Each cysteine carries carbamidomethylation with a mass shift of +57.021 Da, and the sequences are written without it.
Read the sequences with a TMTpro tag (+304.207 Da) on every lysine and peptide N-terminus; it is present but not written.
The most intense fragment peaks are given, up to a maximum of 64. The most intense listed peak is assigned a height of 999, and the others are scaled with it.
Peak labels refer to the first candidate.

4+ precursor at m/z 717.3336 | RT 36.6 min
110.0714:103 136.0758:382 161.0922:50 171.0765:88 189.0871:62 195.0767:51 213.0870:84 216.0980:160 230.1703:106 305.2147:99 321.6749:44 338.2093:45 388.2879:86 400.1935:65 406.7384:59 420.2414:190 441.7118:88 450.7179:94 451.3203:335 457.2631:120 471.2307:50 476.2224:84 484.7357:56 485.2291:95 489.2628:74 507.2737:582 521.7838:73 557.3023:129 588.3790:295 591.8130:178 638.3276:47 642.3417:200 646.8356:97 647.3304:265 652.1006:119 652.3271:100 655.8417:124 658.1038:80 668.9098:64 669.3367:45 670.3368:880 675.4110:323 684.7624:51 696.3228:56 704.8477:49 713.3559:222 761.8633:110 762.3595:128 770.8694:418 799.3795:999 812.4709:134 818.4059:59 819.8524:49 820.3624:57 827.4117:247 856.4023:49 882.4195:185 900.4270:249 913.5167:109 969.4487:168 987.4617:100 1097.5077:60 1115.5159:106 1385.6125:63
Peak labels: {"110.0714": "immonium H", "136.0758": "immonium Y", "161.0922": "int TS-CO", "171.0765": "int TS-H2O", "189.0871": "int TS", "216.0980": "int SQ", "305.2147": "whole tag", "338.2093": "y3++", "406.7384": "y4++", "420.2414": "b1", "451.3203": "y1", "457.2631": "y5++", "489.2628": "b2-H2O", "507.2737": "b2", "521.7838": "y6++", "557.3023": "y7++", "588.3790": "y2", "591.8130": "y8-H3PO4++", "642.3417": "a3", "652.3271": "b3-H2O", "655.8417": "y9-H3PO4++", "670.3368": "b3", "675.4110": "y3", "696.3228": "y9-NH3++", "713.3559": "y10-H3PO4++", "770.8694": "y11-H3PO4++", "799.3795": "b4", "812.4709": "y4", "819.8524": "y11++", "827.4117": "y12-H3PO4++", "882.4195": "b5-H2O", "900.4270": "b5", "913.5167": "y5", "969.4487": "b6-H2O", "987.4617": "b6", "1097.5077": "b7-H2O", "1115.5159": "b7"}
Proposed sequence: DSYETSQLDDQS[+79.9663]AETHSHK
Confidence: 99%
Close rivals: nothing close
Mods: phosphorylation on S12
Formula: C104[13C]14H183N28[15N]4O48P
Monoisotopic mass: 2865.2951 Da
Bonds covered: 15 of 18
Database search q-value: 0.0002
From protein: Osteopontin (SPP1, P10451)
Position in protein: 223-241
Precursor neutral mass: 2865.305 Da

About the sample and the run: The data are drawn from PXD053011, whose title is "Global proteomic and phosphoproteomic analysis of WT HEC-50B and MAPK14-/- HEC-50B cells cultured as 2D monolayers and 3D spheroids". The sample is from Homo sapiens. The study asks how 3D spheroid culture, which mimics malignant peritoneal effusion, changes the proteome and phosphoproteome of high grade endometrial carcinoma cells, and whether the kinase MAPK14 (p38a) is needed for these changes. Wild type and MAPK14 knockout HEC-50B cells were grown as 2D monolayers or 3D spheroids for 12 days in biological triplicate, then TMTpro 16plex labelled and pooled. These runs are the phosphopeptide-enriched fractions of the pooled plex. Digestion was done with trypsin. Precursors were fragmented using HCD; instrument: Orbitrap Exploris 480.